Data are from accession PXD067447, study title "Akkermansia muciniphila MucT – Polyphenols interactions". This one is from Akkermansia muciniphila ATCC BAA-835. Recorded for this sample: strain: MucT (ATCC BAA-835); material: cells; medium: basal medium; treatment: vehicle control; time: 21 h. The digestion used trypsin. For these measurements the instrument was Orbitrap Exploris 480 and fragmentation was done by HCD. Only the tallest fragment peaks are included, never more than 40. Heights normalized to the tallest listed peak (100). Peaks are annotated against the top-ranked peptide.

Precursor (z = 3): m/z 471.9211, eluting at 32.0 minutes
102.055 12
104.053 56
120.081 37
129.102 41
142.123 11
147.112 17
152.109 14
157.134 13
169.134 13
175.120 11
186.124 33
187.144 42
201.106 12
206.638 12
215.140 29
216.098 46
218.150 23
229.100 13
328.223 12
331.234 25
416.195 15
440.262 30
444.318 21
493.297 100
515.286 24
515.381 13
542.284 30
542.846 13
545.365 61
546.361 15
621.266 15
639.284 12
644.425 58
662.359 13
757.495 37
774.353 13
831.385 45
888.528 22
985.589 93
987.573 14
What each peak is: 147.112 y1 +K, 218.150 y2 +A, 331.234 y3 +L, 444.318 y4 +L, 545.365 y5 +T, 639.284 b5, 129.102 y1-H2O, 621.266 b5-H2O, 102.055 a1, 328.223 internal TLL, 104.053 Imm-M
Assignment: EKYSMMVTLLAK
Chance of being right: 0.99
Mods: none | Formula: C63H108N14O18S2 | Cleavages seen: 6 of 11 | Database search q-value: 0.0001 | Precursor neutral mass: 1412.741 Da | Residues the ladder does not order: E1-M5, M6-V7